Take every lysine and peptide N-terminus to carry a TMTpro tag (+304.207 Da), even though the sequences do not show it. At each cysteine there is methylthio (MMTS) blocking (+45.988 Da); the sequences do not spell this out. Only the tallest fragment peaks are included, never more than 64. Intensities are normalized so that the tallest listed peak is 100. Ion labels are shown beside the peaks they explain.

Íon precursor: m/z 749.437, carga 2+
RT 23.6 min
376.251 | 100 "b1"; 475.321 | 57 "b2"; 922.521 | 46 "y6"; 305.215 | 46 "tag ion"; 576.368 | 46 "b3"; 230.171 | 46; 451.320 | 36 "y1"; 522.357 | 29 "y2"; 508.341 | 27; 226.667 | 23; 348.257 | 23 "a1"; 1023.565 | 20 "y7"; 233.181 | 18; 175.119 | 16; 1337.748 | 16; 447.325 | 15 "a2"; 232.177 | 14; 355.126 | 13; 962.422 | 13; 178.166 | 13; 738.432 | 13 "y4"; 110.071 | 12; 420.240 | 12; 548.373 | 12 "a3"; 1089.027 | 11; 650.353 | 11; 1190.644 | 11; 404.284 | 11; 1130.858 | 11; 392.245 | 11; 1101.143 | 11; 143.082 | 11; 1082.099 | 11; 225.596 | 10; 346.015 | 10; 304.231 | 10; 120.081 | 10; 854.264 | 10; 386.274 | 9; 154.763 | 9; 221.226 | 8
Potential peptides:
1. AVTPSSEAK - firm, 99%
Modifications: only the fixed ones; Share of listed intensity explained: 53%; Backbone bonds with an ion: 6 of 8; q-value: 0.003; Source protein: Ataxin-2 (ATXN2, Q99700); Location: 739-747

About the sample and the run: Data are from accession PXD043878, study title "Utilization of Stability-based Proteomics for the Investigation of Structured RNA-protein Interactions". In terms of species, the sample is from Homo sapiens. Proteolysis was carried out with trypsin. Acquisition: HCD on Orbitrap Exploris 480.